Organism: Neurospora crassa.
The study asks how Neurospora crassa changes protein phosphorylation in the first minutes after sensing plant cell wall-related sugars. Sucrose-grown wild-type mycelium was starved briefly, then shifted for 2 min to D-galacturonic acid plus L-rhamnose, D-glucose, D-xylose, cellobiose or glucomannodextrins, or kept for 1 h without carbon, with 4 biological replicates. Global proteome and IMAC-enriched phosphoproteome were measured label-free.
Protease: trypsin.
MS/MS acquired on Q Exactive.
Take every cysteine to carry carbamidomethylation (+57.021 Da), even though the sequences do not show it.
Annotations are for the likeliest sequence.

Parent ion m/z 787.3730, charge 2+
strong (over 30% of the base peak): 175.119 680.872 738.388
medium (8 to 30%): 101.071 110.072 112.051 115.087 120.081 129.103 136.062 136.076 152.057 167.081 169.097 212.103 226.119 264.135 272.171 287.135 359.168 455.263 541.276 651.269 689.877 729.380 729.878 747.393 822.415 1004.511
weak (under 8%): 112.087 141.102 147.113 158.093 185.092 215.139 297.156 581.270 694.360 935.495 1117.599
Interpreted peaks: y1 at 175.119 | y4 at 581.270 | y5 at 694.360 | y6 at 822.415 | y7 at 935.495 | b3 at 359.168 | y1-NH3 at 158.093 | y2-NH3 at 287.135 | y8-H3PO4 at 1004.511 | y9-H3PO4 at 1117.599 | y11-H3PO4^2 at 680.872 | b5-H3PO4 at 541.276 | p-H3PO4^2 at 738.388 | immonium Q at 101.071 | immonium R-NH3 at 112.087 | immonium Y at 136.076
First choice: DSRLS(ph)IQIYNER (firm)
PTMs: phosphorylation on S5 | Chemical formula: C63H105N20O25P | Mass error: +1.1 ppm | Explained intensity: 56% | Bonds covered: 6 of 11 | Residues the ladder does not order: D1-R3, L4-S5, Y9-E11